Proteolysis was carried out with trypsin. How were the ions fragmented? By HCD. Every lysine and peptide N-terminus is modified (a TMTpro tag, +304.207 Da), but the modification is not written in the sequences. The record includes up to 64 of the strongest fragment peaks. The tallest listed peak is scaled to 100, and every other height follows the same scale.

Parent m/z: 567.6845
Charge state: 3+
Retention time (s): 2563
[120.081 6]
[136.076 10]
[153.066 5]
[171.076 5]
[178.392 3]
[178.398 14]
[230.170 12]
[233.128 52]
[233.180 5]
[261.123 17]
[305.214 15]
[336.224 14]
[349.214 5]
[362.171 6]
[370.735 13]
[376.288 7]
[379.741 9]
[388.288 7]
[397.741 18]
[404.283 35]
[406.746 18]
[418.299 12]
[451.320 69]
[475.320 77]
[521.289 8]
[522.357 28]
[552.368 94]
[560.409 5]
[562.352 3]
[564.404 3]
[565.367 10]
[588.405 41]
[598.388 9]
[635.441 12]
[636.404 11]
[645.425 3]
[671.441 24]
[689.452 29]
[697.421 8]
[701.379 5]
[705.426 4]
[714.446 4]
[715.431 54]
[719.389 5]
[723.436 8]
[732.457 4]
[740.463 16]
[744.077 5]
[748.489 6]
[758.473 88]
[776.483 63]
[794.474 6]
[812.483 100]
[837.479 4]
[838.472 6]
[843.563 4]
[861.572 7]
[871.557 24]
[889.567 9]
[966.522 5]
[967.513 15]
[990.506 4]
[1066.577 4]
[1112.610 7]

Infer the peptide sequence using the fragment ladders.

The 3+ precursor at m/z 567.6845 corresponds to a neutral mass of 1700.032 Da.

y ladder, starting at 19.018 for water plus a proton, read from the C-terminus:
y1 451.320: +432.302 = K(+304.21)
y2 552.368: +101.048 = T
y3 715.431: +163.063 = Y
y4 812.483: +97.052 = P
From the end of the y ladder to the whole peptide (MH+): 888.56 = a gap (residues unknown)

Reading the b ions from the N-terminus, with a proton (1.007) as the start:
b1 404.283: +403.276 = V with the terminal +304.21
b2 475.320: +71.037 = A
b3 588.405: +113.085 = L/I
b4 689.452: +101.047 = T
b5 776.483: +87.031 = S
b6 889.567: +113.084 = L/I

The peptide in the match is VALTSIPYTK, at 1700.037 Da by calculation. Note that the steps do not separate L from I.

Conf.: 99%
Fragment ions: 136.076: imm Y, 233.128: int(PY-CO), 261.123: int(PY), 305.214: cleaved tag, 349.214: y3-H2O++, 362.171: int(PYT), 376.288: a1, 397.741: y4-H2O++, 404.283: b1, 406.746: y4++, 451.320: y1, 475.320: b2, 552.368: y2, 560.409: a3, 588.405: b3, 671.441: b4-H2O, 689.452: b4, 697.421: y3-H2O, 715.431: y3, 748.489: a5, 758.473: b5-H2O, 776.483: b5, 794.474: y4-H2O, 812.483: y4, 861.572: a6, 871.557: b6-H2O, 889.567: b6